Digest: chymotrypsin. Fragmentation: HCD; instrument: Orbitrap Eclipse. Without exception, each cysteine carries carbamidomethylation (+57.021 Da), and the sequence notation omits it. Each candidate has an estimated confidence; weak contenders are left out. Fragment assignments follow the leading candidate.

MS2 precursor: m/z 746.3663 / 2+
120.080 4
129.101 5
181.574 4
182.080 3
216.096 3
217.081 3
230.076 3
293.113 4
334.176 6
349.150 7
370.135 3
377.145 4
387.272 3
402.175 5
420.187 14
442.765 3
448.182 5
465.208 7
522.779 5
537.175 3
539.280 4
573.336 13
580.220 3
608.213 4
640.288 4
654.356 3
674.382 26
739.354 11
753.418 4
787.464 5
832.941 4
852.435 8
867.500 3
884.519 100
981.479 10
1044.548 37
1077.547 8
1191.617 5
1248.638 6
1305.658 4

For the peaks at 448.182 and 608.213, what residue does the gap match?
The gap equals 160.031 and corresponds to cysteine (C) with carbamidomethylation, which has a residue mass of 160.031.

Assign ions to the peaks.
y3 (387.27), y5 (573.34), y6 (674.38), y7 (787.46), y8 (884.52), y8++ (442.77), y9 (1044.55), y9++ (522.78), y10 (1191.62), y11 (1248.64), y12 (1305.66), b5 (448.18), b6 (608.21), y8-NH3 (867.50), a3 (216.10), a5 (420.19), a6 (580.22), int N(+0.98)GG (230.08), int N(+0.98)GGF (377.15), int PITGER (654.36), immonium F (120.08)

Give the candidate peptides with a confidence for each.
AN(+0.98)GGFCPITGERVL - very strong